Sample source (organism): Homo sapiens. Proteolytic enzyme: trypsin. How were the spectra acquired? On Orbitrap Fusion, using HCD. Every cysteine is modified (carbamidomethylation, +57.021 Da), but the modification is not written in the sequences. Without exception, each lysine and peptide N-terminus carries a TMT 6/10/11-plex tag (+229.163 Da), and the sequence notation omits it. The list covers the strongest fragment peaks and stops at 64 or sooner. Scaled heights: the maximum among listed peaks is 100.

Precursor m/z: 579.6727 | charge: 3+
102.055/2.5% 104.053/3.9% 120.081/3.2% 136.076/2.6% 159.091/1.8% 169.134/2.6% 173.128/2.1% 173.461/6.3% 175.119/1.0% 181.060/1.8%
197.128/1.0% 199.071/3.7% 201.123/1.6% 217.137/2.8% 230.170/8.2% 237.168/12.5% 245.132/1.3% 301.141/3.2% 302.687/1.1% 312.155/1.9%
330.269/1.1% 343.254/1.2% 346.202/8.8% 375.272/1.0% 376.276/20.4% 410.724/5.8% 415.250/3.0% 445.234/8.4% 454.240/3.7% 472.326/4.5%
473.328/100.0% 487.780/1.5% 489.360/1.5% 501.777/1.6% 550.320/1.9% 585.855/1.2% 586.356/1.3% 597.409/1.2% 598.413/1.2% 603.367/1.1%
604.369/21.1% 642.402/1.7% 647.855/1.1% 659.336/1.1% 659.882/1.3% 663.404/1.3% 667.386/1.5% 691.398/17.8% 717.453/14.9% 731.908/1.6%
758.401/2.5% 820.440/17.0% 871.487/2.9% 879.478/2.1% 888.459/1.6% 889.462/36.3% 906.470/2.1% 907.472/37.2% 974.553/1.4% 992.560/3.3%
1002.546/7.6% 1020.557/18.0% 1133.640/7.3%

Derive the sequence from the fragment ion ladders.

Precursor record: m/z 579.6727 | charge 3+ | neutral mass 1735.996 Da.

y series from the C-terminal end, starting value H2O + H+ (19.018):
y1 376.276: +357.258 = K(+229.16)
y2 473.328: +97.052 = P
y3 604.369: +131.041 = M
y4 717.453: +113.084 = L/I
How far from the last y ion to MH+? 1019.55 = unidentified residues

Take a proton (1.007) as the start and read the b series from the N-terminus:
b2 415.250: +414.243 = a gap that fits A + N, or G + Q, after taking off the terminal +229.16 (order open)
b4 691.398: +276.148 = a gap that fits L/I + Y (order open)
b5 820.440: +129.042 = E
b6 907.472: +87.032 = S
b7 1020.557: +113.085 = L/I
b8 1133.640: +113.083 = L/I
MH+ minus water minus the last b ion: 585.35 = unidentified residues

From these steps alone: (414.243 Da)(276.148 Da)ESLLMPK. L stands for leucine or isoleucine, which have the same mass.

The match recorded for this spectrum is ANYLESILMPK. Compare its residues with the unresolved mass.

- [TMT6plex]-AN: calculated 414.243, observed 414.243
- YL: calculated 276.147, observed 276.148
The peptide's calculated mass is 1735.995 Da.

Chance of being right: 99%
Peaks accounted for: {"473.328": "y2", "907.472": "b6", "889.462": "b6-H2O", "604.369": "y3", "376.276": "y1", "1020.557": "b7", "691.398": "b4", "820.440": "b5", "717.453": "y4", "237.168": "y2^2+", "230.170": "intact tag", "1002.546": "b7-H2O", "1133.640": "b8", "104.053": "imm M", "992.560": "a7", "415.250": "b2", "217.137": "internal LM-CO", "136.076": "imm Y", "102.055": "imm E", "879.478": "a6", "173.128": "internal SI-CO", "550.320": "a3", "201.123": "internal SI", "586.356": "y3-H2O", "663.404": "a4", "245.132": "internal LM", "302.687": "y3^2+"}